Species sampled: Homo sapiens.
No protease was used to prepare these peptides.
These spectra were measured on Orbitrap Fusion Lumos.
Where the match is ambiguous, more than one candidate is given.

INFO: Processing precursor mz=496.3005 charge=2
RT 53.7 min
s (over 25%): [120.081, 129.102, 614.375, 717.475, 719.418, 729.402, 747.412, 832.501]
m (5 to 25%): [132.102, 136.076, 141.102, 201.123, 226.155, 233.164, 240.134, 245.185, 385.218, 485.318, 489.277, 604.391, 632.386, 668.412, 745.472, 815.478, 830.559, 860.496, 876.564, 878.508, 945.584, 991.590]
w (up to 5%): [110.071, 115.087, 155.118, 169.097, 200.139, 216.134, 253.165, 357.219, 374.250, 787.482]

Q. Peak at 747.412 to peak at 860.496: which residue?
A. The spacing comes out at 113.084. That corresponds to leucine or isoleucine (L/I), residue mass 113.084.

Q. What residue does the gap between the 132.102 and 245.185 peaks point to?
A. Gap of 113.083 observed, consistent with residue mass 113.084 for leucine or isoleucine (L/I).

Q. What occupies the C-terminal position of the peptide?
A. Residue: leucine or isoleucine (L/I).

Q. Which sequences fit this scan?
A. DLRSKFLL, 90%

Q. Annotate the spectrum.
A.
- y1, 132.102
- y2, 245.185
- y7, 876.564
- b3, 385.218
- b6, 747.412
- b7, 860.496
- y6-18, 745.472
- b6-18, 729.402
- a2, 201.123
- a3, 357.219
- a6, 719.418
- a7, 832.501
- precursor, 991.590
- internal LRSK, 485.318
- immonium F, 120.081

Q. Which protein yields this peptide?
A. Geranylgeranyl transferase type-2 subunit alpha (RABGGTA, Q92696), residues 424 to 431.

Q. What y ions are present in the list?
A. y1, y2 and y7.

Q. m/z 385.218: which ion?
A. Assignment for m/z 385.218: b3, i.e. the first 3 residues (DLR), charge 1+.